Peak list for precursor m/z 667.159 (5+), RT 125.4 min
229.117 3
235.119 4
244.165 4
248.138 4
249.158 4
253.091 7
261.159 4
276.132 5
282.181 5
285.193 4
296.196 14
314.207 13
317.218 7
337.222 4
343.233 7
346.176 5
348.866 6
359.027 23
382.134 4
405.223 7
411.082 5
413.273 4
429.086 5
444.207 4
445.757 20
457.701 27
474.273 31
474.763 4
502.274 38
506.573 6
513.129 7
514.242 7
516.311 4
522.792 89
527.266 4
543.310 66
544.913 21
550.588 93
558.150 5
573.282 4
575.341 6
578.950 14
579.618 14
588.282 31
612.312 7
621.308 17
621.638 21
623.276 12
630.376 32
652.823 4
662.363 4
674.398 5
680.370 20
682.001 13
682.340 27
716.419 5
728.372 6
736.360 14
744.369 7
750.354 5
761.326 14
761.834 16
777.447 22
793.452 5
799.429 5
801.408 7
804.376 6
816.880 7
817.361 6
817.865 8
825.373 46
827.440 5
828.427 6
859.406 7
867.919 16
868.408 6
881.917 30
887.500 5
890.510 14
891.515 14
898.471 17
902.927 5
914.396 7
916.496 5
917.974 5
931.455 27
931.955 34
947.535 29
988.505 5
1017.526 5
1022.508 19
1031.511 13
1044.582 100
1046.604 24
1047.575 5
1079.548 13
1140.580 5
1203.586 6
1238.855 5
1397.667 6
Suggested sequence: KNEEFEHLIQEHDIVISLLPGPLHPEVAK (prob. 0.99)
Intensity explained: 63%
Backbone bonds with an ion: 15 of 28
Organism: Mytilus edulis
Precursor neutral mass: 3330.759 Da
Identified fragments: 317.22: y3; 543.31: y5; 680.37: y6; 793.45: y7; 890.51: y8; 445.76: y8^2; 947.54: y9; 474.27: y9^2; 1044.58: y10; 522.79: y10^2; 348.87: y10^3; 914.40: b7; 457.70: b7^2; 514.24: b8^2; 1140.58: b9; 1397.67: b11; 825.37: b13^2; 550.59: b13^3; 881.92: b14^2; 588.28: b14^3; 931.46: b15^2; 621.31: b15^3; 1031.51: b17^2; 662.36: y6-H2O; 1022.51: b17-H2O^2; 1079.55: b18-NH3^2; 229.12: internal-DI; 235.12: internal-HP; 253.09: internal-HD; 296.20: internal-ISL-H2O; 314.21: internal-ISL; 382.13: internal-EHD; 405.22: internal-GPLH; 413.27: internal-IVIS; 502.27: internal-PGPLH; 621.64: b15^3 iso1; 891.52: y8 iso1; 931.96: b15^2 iso1

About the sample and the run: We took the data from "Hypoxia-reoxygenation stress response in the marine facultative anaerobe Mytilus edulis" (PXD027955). The material is from Mytilus edulis. The sample: material: digestive gland mitochondria; extract: phosphoprotein enrichment; treatment: normoxic control. Enzymatic digestion was performed using trypsin. Which instrument? Q Exactive.